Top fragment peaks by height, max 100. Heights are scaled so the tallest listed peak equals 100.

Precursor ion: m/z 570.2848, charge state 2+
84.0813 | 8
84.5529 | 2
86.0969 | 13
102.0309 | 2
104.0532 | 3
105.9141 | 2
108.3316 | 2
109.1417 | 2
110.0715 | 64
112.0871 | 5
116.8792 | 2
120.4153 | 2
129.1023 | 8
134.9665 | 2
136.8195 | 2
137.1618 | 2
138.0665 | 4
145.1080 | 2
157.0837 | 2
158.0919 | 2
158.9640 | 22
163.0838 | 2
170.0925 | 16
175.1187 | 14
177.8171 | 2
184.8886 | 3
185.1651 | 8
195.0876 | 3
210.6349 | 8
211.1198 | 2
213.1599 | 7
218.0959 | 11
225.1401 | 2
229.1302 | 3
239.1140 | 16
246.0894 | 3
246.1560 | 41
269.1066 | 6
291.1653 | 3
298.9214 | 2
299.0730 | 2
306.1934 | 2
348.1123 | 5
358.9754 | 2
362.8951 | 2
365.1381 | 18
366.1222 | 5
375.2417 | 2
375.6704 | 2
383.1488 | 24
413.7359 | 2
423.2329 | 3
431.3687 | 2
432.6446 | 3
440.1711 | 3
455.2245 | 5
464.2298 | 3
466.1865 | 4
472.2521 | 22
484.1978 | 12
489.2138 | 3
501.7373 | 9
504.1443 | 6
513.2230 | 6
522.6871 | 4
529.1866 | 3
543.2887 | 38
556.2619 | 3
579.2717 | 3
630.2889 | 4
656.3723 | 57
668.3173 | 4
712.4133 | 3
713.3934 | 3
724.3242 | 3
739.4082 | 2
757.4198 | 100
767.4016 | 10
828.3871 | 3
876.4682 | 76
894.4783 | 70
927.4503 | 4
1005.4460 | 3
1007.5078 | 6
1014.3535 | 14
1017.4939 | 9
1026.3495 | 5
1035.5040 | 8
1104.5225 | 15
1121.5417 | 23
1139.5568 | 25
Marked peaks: 86.0969 is L/I immonium; 104.0532 is M immonium; 110.0715 is H immonium; 112.0871 is R-NH3 immonium; 158.0919 is y(1)-NH3+; 175.1187 is y(1)+; 211.1198 is internal HT-CO; 218.0959 is a(2)+; 229.1302 is y(2)-NH3+; 239.1140 is internal HT; 246.0894 is b(2)+; 246.1560 is y(2)+; 269.1066 is internal MH; 365.1381 is b(3)-H2O+; 366.1222 is b(3)-NH3+; 383.1488 is b(3)+; 423.2329 is internal HTIA; 455.2245 is y(4)-NH3+; 466.1865 is b(4)-H2O+; 472.2521 is y(4)+; 484.1978 is b(4)+; 543.2887 is y(5)+; 579.2717 is b(5)-H2O+; 656.3723 is y(6)+; 668.3173 is b(6)+; 739.4082 is y(7)-H2O+; 757.4198 is y(7)+; 876.4682 is y(8)-H2O+; 894.4783 is y(8)+; 1007.5078 is y(9)-H2O+; 1139.5568 is prec+
Peptide call: NMHTIAPEAR
Estimated probability: 0.99
Formula: C47H78N16O15S | Calculated monoisotopic mass: 1138.5553 Da | Precursor mass error: -0.2 ppm | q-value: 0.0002 | Taxon: Nitrososphaera viennensis | Neutral mass: 1138.555 Da | Order not fixed by the main ion series: N1-M2, P7-E8

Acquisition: Species: Nitrososphaera viennensis EN76. Sample details: strain: EN76; material: membrane fraction; medium: freshwater medium with ammonium chloride and pyruvate; setting: continuous bioreactor culture; extract: n-dodecyl-beta-D-maltoside solubilised membrane proteins, gel bands. Proteins were subjected to digestion with trypsin. Analysis was carried out on Q Exactive HF. Multiply charged fragments may be listed at their singly charged m/z, since the data were charge-deconvoluted.